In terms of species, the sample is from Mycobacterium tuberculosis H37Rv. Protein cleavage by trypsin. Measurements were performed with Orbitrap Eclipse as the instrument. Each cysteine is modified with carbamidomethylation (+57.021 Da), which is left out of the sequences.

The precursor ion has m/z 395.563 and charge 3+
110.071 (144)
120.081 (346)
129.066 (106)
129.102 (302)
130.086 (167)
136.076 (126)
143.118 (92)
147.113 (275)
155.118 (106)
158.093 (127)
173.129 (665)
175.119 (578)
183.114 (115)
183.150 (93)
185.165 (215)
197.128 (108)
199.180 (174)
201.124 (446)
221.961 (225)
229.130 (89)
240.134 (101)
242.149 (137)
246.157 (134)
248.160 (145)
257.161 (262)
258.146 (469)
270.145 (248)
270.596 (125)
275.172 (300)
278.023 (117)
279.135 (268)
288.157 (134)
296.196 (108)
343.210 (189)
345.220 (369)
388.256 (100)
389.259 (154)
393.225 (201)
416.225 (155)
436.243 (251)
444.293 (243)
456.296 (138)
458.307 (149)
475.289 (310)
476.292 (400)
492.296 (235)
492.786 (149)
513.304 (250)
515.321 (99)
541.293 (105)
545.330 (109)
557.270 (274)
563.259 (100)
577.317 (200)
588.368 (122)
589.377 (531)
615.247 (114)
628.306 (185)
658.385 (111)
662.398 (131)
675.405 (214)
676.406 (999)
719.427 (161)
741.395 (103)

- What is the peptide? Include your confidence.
  GRLDDALVVAR, 0.99

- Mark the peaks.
    158.093 y1-17
  175.119 y1
  229.130 y2-17
  246.157 y2
  279.135 b5^2
  345.220 y3
  444.293 y4
  557.270 b5
  628.306 b6
  741.395 b7
Likely also present: LSLSIQK (2+, m/z 394.75): y1 147.113, b2 201.124, y2 275.172, y3 388.256, y4 475.289, y5 588.368, y6 675.405